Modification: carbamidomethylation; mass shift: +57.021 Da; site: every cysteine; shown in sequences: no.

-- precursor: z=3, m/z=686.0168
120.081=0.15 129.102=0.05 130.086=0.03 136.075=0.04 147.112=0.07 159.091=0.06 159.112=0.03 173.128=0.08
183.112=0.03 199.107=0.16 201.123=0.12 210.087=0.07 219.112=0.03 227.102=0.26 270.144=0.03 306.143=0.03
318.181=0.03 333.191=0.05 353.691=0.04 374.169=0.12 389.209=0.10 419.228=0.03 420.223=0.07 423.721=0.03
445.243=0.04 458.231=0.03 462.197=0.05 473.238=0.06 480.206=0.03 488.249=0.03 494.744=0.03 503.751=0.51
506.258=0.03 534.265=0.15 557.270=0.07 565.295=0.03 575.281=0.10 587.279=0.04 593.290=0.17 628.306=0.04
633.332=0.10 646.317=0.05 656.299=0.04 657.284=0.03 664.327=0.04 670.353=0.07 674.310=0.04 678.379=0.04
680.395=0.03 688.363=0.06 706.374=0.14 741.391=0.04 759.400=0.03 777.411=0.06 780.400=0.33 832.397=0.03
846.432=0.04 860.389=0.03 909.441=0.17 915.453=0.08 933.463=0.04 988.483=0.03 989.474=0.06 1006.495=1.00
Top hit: LSSTGFIASSVPEFVNSWK, probability 99%
PTMs: none
Calculated monoisotopic mass: 2055.0313 Da
Intensity explained: 81%
Backbone bonds with an ion: 12 of 18
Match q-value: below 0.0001
Order taken from the database: L1-S2, S3-F6, S9-V11
Explained peaks: {"1006.495": "y8", "503.751": "y8^2", "780.400": "y6", "227.102": "int PE", "909.441": "y7", "593.290": "b6", "199.107": "int PE-CO", "534.265": "y4", "120.081": "imm(F)", "706.374": "b7", "374.169": "int PEF", "201.123": "b2", "633.332": "y5", "575.281": "b6-H2O", "173.128": "a2", "420.223": "y3", "147.112": "y1", "159.091": "imm(W)", "688.363": "b7-H2O", "473.238": "int VPEF", "989.474": "y8-NH3", "777.411": "b8", "333.191": "y2", "129.102": "y1-H2O", "674.310": "int PEFVNS", "933.463": "b10-H2O", "846.432": "b9-H2O", "587.279": "int PEFVN", "678.379": "a7", "306.143": "int TGF", "988.483": "y8-H2O", "494.744": "y8-H2O^2", "565.295": "a6", "270.144": "b3-H2O", "759.400": "b8-H2O", "318.181": "int GFI", "183.112": "b2-H2O", "130.086": "y1-NH3", "419.228": "int TGFI"}

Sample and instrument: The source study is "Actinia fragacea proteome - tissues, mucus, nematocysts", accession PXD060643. This one is from Actinia fragacea. Sample conditions: material: nematocysts; extract: SDT buffer protein extract, trypsin digest. Peptides were generated by digestion with trypsin. Instrument of acquisition: Q Exactive HF.